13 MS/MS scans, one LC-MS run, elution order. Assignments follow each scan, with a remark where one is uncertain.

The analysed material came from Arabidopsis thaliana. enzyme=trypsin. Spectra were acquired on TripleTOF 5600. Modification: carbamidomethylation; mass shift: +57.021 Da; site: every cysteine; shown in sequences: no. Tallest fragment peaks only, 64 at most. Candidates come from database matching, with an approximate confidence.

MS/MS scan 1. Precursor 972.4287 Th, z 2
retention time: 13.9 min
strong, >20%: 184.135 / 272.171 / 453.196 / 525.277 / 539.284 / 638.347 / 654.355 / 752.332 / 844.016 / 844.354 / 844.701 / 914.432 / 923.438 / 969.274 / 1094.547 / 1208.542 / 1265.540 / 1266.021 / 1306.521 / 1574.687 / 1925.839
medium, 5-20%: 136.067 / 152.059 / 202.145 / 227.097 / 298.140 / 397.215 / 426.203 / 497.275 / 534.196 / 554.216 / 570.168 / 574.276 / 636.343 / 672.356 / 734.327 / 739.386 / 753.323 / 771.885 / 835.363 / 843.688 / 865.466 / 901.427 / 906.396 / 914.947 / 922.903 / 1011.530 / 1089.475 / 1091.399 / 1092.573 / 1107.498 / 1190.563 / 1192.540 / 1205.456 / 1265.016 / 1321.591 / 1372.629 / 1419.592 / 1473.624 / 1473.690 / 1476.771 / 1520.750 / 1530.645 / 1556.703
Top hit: VPEAQITNSAT[Phospho]PTTT[Phospho]PR
Assignment confidence: 90%
Lower-ranked matches: VPEAQITNSAT[Phospho]PTT[Phospho]TPR (5%)
Positional isomers that this scan does not fully resolve.
Error: -0.5 ppm
Share of listed intensity explained: 49%
Bond coverage: 9 of 16
What each peak is under the best match:
- y6, 752.332
- prec-H3PO4(2+), 923.438
- y2, 272.171
- b11-H3PO4, 1094.547
- y11, 1306.521
- b6, 638.347
- int. PEAQI, 539.284
- y6-H3PO4, 654.355
- y11-H3PO4, 1208.542
- b15-H3PO4, 1574.687
- y12, 1419.592
- y13-NH3, 1530.645
- y16(2+), 922.903
- y10, 1205.456
- b10, 1011.530
- y7-H3PO4, 835.363
- int. PEA, 298.140
- y8-H3PO4, 906.396
- y6-H2O, 734.327
- b7, 739.386
- b4, 397.215
- y10-H3PO4, 1107.498
- y9, 1091.399
- b11, 1192.540
- y12-H3PO4, 1321.591
- b13-H2O, 1372.629
- b14-H2O, 1473.690

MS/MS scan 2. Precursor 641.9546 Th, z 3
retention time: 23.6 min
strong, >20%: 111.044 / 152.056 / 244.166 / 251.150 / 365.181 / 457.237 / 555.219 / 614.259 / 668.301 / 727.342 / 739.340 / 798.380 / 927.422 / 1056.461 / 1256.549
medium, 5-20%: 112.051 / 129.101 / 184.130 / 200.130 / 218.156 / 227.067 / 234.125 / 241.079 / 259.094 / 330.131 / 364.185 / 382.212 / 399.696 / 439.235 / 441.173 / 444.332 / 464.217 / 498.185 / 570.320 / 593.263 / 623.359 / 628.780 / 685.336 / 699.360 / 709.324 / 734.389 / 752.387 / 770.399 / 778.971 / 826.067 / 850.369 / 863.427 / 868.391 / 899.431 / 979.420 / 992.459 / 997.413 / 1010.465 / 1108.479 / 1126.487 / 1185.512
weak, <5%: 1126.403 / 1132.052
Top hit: LHSEM[Oxidation]IAEEEAIGSS[Phospho]PK
Assignment confidence: 90%
Lower-ranked matches: LHSEM[Oxidation]IAEEEAIGS[Phospho]SPK (10%)
Positional isomers that this scan does not fully resolve.
Error: +4.5 ppm
Share of listed intensity explained: 70%
Bond coverage: 10 of 16
Organism: Arabidopsis thaliana
What each peak is under the best match:
- y5, 555.219
- b5, 614.259
- b6, 727.342
- y7, 739.340
- b8, 927.422
- b9, 1056.461
- b11, 1256.549
- y2, 244.166
- y6, 668.301
- b7, 798.380
- b2, 251.150
- y5-H3PO4, 457.237
- b10(2+), 593.263
- y8, 868.391
- int. EE, 259.094
- b7(2+), 399.696
- b7-CH4SO, 734.389
- y9, 997.413
- y10, 1126.487
- y9-H2O, 979.420
- y6-H3PO4, 570.320
- b11(2+), 628.780
- y8-H2O, 850.369
- b10, 1185.512
- int. AEE, 330.131
- b8(2+), 464.217
- b8-CH4SO, 863.427
- y1-H2O, 129.101
- b6-H2O, 709.324
- y8-H3PO4, 770.399
- y9-H3PO4, 899.431

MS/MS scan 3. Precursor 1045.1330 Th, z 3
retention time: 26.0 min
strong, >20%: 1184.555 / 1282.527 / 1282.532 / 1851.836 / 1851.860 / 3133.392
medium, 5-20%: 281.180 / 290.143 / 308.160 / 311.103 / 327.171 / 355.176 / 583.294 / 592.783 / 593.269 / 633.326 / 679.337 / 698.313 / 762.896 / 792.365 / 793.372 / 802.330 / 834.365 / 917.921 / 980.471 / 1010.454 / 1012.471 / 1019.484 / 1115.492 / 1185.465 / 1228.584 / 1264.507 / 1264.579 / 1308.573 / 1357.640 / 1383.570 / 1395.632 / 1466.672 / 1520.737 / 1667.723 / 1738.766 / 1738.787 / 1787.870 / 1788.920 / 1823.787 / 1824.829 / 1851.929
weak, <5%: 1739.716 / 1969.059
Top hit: TVDDGIHELFTEYM[Oxidation]ALPS[Phospho]PQNTTSEGGK
Assignment confidence: 90%
Lower-ranked matches: none found
Error: +4.4 ppm
Share of listed intensity explained: 55%
Bond coverage: 9 of 27
What each peak is:
- prec, 3133.392
- y12, 1282.532
- b16, 1851.836
- y12-H3PO4, 1184.555
- b12, 1357.640
- b15, 1738.766
- b14(2+), 834.365
- y8, 793.372
- y12-H3PO4(2+), 592.783
- y7, 679.337
- prec-H3PO4(3+), 1012.471
- y13, 1395.632
- b9, 980.471
- y12-H2O, 1264.507
- y14, 1466.672
- b14, 1667.723
- y13(2+), 698.313
- y11, 1185.465
- b11, 1228.584

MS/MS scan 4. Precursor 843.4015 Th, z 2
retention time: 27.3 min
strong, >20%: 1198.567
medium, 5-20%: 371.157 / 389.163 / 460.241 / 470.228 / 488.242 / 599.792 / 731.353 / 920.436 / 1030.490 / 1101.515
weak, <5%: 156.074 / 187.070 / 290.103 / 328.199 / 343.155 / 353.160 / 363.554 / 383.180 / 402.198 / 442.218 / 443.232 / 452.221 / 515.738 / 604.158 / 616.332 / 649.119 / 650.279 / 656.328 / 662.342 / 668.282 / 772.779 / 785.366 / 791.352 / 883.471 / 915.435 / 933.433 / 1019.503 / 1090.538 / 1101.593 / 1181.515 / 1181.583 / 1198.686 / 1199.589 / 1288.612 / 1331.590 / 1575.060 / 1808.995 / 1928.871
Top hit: VSDSVPAPSDDAEQLR
Assignment confidence: 90%
Lower-ranked matches: none found
Error: -1.2 ppm
Share of listed intensity explained: 64%
Bond coverage: 6 of 15
Organism: Arabidopsis thaliana
What each peak is:
- y11, 1198.567
- b5, 488.242
- b4-H2O, 371.157
- b4, 389.163
- b5-H2O, 470.228
- a5, 460.241
- y9, 1030.490
- y11(2+), 599.792
- y10, 1101.515
- y9(2+), 515.738
- y5, 616.332
- b7, 656.328
- y15-NH3(2+), 785.366
- y8, 933.433

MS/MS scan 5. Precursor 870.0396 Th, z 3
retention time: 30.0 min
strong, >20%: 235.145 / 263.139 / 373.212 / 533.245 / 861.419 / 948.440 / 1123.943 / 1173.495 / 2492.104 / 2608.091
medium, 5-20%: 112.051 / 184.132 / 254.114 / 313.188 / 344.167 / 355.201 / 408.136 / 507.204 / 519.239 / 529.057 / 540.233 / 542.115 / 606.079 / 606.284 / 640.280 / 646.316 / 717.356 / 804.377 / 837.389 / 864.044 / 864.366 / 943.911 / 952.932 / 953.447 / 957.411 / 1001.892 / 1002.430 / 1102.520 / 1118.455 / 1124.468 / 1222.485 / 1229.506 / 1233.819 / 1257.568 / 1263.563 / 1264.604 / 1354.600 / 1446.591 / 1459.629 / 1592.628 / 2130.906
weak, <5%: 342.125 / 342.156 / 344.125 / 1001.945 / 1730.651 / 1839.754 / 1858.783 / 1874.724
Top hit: YVVDEPSKDETT[Phospho]SESGSALCPEK
Assignment confidence: 45%
Lower-ranked matches: YVVDEPSKDETTS[Phospho]ESGSALCPEK (40%); YVVDEPSKDET[Phospho]TSESGSALCPEK (5%)
Positional isomers that this scan does not fully resolve.
What each peak is under the best match:
- prec, 2608.091
- a2, 235.145
- y4, 533.245
- y9, 948.440
- y3, 373.212
- b2, 263.139
- y21(2+), 1173.495
- y20(2+), 1123.943
- y8, 861.419
- b20(2+), 1118.455
- b5, 606.284
- y6, 717.356
- y7, 804.377
- prec-H3PO4(3+), 837.389
- prec-H2O(3+), 864.044
- b11, 1263.563
- int. PSK, 313.188
- y18-H3PO4(2+), 952.932
- y5, 646.316
- prec-NH3(3+), 864.366
- y3-H2O, 355.201
- b22-H2O(2+), 1222.485
- y13, 1446.591
- b17-NH3, 1874.724
- b15-NH3, 1730.651

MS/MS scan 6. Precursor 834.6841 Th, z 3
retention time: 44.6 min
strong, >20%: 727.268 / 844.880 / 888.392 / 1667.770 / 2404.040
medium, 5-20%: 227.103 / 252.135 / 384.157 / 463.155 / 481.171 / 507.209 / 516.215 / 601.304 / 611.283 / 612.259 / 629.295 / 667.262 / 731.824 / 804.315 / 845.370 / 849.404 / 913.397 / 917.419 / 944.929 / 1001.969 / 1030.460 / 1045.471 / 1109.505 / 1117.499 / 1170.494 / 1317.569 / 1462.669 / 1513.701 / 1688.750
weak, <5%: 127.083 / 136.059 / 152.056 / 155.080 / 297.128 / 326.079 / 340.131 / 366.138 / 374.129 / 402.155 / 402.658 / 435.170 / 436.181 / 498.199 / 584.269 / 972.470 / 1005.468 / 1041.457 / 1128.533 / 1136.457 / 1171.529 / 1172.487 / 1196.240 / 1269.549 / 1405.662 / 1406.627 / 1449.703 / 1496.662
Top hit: TGS[Phospho]SSNISPEGSGGSSLLHCACEK
Assignment confidence: 65%
Lower-ranked matches: T[Phospho]GSSSNISPEGSGGSSLLHCACEK (15%); TGSS[Phospho]SNISPEGSGGSSLLHCACEK (15%)
Positional isomers that this scan does not fully resolve.
What each peak is under the best match:
- y17(2+), 888.392
- y16(2+), 844.880
- b7, 727.268
- b7-H3PO4, 629.295
- y6, 804.315
- y5, 667.262
- y14(2+), 731.824
- y18(2+), 944.929
- y14, 1462.669
- b6-H3PO4, 516.215
- y16, 1688.750
- int. PE, 227.103
- y9, 1117.499
- y19(2+), 1001.969
- y20(2+), 1045.471
- y3, 436.181
- b3, 326.079
- y6(2+), 402.658
- b5-H3PO4, 402.155
- y22(2+), 1172.487

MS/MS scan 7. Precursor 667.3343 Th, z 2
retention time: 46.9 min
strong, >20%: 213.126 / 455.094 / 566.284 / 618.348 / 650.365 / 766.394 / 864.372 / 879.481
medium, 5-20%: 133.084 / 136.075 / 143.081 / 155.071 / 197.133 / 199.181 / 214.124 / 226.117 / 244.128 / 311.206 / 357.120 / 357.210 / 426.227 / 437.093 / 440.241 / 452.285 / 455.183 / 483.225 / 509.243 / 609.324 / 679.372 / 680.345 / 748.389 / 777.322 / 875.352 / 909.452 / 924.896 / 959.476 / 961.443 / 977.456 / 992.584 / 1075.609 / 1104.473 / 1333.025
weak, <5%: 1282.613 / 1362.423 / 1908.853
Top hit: AATLLSLGS[Phospho]HQR
Assignment confidence: 98%
Lower-ranked matches: none found
Error: -0.8 ppm
Share of listed intensity explained: 48%
Bond coverage: 5 of 11
What each peak is:
- y7-H3PO4, 766.394
- y8-H3PO4, 879.481
- prec-H3PO4(2+), 618.348
- y5-H3PO4, 566.284
- y7, 864.372
- b3-H2O, 226.117
- y6-H3PO4, 679.372
- b3, 244.128
- y8, 977.456
- b4, 357.210
- y3, 440.241
- b5-H2O, 452.285
- b2, 143.081

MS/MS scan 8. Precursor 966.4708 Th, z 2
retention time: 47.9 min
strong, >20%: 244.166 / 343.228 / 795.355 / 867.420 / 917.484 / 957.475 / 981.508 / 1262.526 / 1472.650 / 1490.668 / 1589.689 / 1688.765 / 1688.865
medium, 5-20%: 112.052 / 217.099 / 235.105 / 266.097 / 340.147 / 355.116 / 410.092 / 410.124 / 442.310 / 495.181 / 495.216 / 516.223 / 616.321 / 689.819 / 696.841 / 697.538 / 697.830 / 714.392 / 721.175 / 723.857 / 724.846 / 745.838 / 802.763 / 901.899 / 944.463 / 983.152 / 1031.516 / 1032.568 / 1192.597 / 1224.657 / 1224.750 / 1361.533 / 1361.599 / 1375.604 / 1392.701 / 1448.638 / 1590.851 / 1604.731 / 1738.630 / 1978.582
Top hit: T[Phospho]PEVNSPAKEEIDVVPK
Assignment confidence: 65%
Lower-ranked matches: TPEVNS[Phospho]PAKEEIDVVPK (20%)
Positional isomers that this scan does not fully resolve.
What each peak is under the best match:
- b15, 1688.765
- y2, 244.166
- prec-H3PO4(2+), 917.484
- prec-H2O(2+), 957.475
- b13, 1490.668
- b14, 1589.689
- b14(2+), 795.355
- b11, 1262.526
- b13-H2O, 1472.650
- y3, 343.228
- y4, 442.310
- b13(2+), 745.838
- b13-H3PO4(2+), 696.841
- b12, 1375.604

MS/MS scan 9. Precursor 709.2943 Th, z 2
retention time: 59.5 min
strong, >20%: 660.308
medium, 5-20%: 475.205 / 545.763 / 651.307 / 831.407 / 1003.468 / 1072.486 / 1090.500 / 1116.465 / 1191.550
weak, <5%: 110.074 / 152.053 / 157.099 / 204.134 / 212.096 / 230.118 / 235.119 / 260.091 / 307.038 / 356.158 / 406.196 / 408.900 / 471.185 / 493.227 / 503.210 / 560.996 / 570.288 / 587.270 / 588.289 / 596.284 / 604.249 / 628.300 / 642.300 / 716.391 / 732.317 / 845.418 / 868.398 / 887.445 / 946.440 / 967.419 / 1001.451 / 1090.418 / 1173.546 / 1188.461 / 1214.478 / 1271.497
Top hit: GATSGDDKLS[Phospho]SDGK
Assignment confidence: 90%
Lower-ranked matches: GATSGDDKLSS[Phospho]DGK (5%)
Positional isomers that this scan does not fully resolve.
Error: -2.1 ppm
Share of listed intensity explained: 75%
Bond coverage: 6 of 13
What each peak is under the best match:
- prec-H3PO4(2+), 660.308
- y10-H3PO4, 1003.468
- y8-H3PO4, 831.407
- y11-H3PO4, 1090.500
- b12-H3PO4, 1116.465
- y11-H3PO4(2+), 545.763
- y12-H3PO4, 1191.550
- y12-H3PO4(2+), 596.284
- y7-H3PO4, 716.391
- y6-H3PO4, 588.289
- int. SGD, 260.091
- y2, 204.134
- b3, 230.118
- y4, 406.196
- b13-H3PO4(2+), 587.270
- b9, 845.418
- b12, 1214.478
- b5-H2O, 356.158
- b6-H2O, 471.185
- b8, 732.317
- y9-H3PO4, 946.440
- b13, 1271.497
- b11-H3PO4, 1001.451
- y11, 1188.461

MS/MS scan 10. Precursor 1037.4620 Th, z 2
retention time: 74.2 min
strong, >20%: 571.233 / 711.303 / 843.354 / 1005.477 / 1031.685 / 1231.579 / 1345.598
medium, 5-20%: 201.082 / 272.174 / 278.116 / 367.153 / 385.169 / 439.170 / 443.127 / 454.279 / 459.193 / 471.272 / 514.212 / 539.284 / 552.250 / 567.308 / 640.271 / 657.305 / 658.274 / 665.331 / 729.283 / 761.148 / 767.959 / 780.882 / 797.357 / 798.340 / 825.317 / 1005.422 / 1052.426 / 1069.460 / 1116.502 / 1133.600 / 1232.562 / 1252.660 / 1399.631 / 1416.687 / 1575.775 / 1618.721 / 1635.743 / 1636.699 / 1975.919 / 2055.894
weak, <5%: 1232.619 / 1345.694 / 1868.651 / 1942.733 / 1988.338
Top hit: [Gln->pyro-Glu]-QTTAEGSANPEPDQILS[Phospho]PR
Assignment confidence: 99%
Lower-ranked matches: none found
Error: +2.0 ppm
Share of listed intensity explained: 63%
Bond coverage: 11 of 18
What each peak is:
- y10, 1231.579
- y8, 1005.477
- b9, 843.354
- y11, 1345.598
- b8-H2O, 711.303
- b6, 571.233
- y2, 272.174
- b4, 385.169
- b7, 658.274
- y4, 552.250
- y10-H3PO4, 1133.600
- b11, 1069.460
- y4-H3PO4, 454.279
- b5, 514.212
- y12-NH3, 1399.631
- b16, 1635.743
- y3, 439.170
- y10-H3PO4(2+), 567.308
- y5, 665.331
- b11-NH3, 1052.426
- y9-H2O, 1116.502
- b16-NH3, 1618.721

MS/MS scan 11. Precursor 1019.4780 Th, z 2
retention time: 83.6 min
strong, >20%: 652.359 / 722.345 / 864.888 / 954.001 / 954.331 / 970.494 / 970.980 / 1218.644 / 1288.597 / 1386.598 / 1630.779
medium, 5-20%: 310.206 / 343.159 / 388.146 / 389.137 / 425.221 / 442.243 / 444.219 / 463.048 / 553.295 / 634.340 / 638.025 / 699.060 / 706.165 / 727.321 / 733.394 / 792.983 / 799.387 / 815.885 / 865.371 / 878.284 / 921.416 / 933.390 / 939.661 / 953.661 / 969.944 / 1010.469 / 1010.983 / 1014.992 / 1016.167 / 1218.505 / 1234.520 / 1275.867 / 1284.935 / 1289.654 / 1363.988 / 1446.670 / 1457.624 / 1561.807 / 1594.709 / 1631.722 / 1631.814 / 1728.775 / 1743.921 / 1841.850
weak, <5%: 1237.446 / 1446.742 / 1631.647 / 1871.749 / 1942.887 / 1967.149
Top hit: VPLPSSAPASELS[Phospho]PEAYSR
Assignment confidence: 95%
Lower-ranked matches: VPLPSSAPAS[Phospho]ELSPEAYSR (5%)
Positional isomers that this scan does not fully resolve.
Error: -2.0 ppm
Share of listed intensity explained: 51%
Bond coverage: 9 of 18
What each peak is under the best match:
- prec-H3PO4(2+), 970.494
- y6, 722.345
- y12, 1386.598
- b13-H3PO4, 1218.644
- y12-H3PO4, 1288.597
- y16-H3PO4, 1630.779
- y16(2+), 864.888
- b7, 652.359
- prec-H2O(2+), 1010.469
- y16, 1728.775
- y17(2+), 921.416
- int. PSSA, 343.159
- prec-NH3(2+), 1010.983
- y18(2+), 969.944
- int. PLPSSA, 553.295
- y16-H3PO4(2+), 815.885
- y13, 1457.624
- y3, 425.221
- y10, 1218.505
- y14-H3PO4, 1446.670
- y17, 1841.850
- y15, 1631.722

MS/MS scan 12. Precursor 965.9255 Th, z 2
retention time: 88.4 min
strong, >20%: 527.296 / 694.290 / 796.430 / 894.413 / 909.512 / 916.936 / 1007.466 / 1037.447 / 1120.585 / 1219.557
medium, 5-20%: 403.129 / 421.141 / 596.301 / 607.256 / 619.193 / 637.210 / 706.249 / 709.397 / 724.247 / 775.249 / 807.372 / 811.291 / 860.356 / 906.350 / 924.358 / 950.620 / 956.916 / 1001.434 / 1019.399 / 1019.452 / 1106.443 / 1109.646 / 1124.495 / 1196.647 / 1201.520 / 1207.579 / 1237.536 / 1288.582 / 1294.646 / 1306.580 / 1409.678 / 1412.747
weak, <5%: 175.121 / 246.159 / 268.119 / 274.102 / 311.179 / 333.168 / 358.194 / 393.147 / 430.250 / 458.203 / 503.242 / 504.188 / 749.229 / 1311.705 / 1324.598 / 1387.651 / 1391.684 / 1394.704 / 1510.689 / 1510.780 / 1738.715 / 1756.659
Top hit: SGEM[Oxidation]TDSSLLSIS[Phospho]PPSAR
Assignment confidence: 90%
Lower-ranked matches: SGEM[Oxidation]TDSSLLSISPPS[Phospho]AR (5%)
Positional isomers that this scan does not fully resolve.
Error: -1.4 ppm
Share of listed intensity explained: 79%
Bond coverage: 13 of 17
What each peak is under the best match:
- y5, 527.296
- y6, 694.290
- y8, 894.413
- b12-H2O, 1219.557
- prec-H3PO4(2+), 916.936
- b10, 1037.447
- y8-H3PO4, 796.430
- y10, 1120.585
- y9-H3PO4, 909.512
- y7-H3PO4, 709.397
- b10-H2O, 1019.452
- b13-H3PO4, 1306.580
- b9-H2O, 906.350
- b9, 924.358
- y7, 807.372
- prec-H2O(2+), 956.916
- b8, 811.291
- y12, 1294.646
- b6, 637.210
- y12-H3PO4, 1196.647
- b11, 1124.495
- b4, 421.141
- b7, 724.247
- y11-H3PO4, 1109.646
- y14-H3PO4, 1412.747
- b6-H2O, 619.193
- y13, 1409.678
- b4-H2O, 403.129
- y1, 175.121
- b3, 274.102
- y14, 1510.689
- b17-H2O, 1738.715
- y13-H3PO4, 1311.705
- y2, 246.159
- a4, 393.147
- y13-H2O, 1391.684

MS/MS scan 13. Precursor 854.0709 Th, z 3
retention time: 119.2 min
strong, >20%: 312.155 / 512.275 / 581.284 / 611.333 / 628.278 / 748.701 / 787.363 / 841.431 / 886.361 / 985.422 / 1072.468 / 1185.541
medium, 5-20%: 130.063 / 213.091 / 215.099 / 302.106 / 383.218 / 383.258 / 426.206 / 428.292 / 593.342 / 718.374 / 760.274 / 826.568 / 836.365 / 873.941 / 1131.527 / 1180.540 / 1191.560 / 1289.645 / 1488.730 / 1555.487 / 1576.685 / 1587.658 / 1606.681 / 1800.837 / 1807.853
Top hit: SLPDVVTS[Phospho]PTQGLISVEEDNHSR
Assignment confidence: 65%
Lower-ranked matches: SLPDVVTSPT[Phospho]QGLISVEEDNHSR (15%); SLPDVVT[Phospho]SPTQGLISVEEDNHSR (10%)
Positional isomers that this scan does not fully resolve.
What each peak is under the best match:
- y21(3+), 787.363
- y9, 1072.468
- y10, 1185.541
- y7, 886.361
- b5, 512.275
- y5, 628.278
- y8, 985.422
- int. PDV, 312.155
- b6, 611.333
- y21(2+), 1180.540
- b14, 1488.730